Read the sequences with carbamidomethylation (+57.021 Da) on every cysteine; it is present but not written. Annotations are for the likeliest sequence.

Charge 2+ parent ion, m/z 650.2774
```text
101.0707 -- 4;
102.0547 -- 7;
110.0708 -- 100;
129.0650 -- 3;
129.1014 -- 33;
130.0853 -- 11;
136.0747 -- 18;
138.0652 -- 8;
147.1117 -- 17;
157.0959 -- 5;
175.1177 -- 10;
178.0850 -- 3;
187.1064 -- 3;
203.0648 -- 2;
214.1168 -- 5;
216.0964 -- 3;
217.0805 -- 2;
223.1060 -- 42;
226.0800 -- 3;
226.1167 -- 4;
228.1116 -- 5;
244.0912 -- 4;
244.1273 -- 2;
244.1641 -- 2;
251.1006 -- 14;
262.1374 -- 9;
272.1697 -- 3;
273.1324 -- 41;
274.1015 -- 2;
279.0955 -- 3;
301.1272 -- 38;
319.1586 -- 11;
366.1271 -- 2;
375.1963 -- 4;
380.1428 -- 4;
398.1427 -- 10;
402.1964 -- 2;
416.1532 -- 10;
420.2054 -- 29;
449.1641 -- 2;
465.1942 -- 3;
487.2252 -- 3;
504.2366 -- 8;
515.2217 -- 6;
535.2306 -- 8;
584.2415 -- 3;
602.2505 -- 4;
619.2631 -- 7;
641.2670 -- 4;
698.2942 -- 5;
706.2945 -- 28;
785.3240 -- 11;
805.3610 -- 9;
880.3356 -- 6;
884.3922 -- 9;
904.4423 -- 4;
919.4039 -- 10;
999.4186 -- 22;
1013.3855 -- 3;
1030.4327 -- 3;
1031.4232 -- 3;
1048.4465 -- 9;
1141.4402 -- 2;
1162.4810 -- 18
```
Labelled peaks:
  147.11 y1
  262.14 y2
  319.16 y3
  420.21 y4
  535.23 y5
  698.29 y6
  785.32 y7
  884.39 y8
  999.42 y9
  1162.48 y10
  301.13 b2
  416.15 b3
  515.22 b4
  602.25 b5
  880.34 b7
  129.10 y1-H2O
  130.09 y1-NH3
  244.13 y2-H2O
  402.20 y4-H2O
  398.14 b3-H2O
  584.24 b5-H2O
  273.13 a2
  487.23 a4
  641.27 p-H2O^2+
  187.11 internal VS
  217.08 internal DT
  223.11 internal SY-CO
  251.10 internal SY
  274.10 internal DTG
  279.10 internal YD
  366.13 internal SYD
  380.14 internal YDT
  465.19 internal YDVS
  110.07 imm(H)
  136.07 imm(Y)
What it could be: {"HYDVSYDTGDK": "99%"}
Precursor error: -1.0 ppm
Cleavages seen: 10 of 10
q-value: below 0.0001
Organism: Sparus aurata
Measured neutral mass: 1298.540 Da
Residues whose order the peaks leave open: none

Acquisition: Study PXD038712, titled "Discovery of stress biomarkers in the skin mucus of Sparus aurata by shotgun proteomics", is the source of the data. Taxonomy: Sparus aurata. Sample conditions: material: skin mucus; treatment: hypoxia. The digesting enzyme was trypsin. MS/MS acquired on Q Exactive.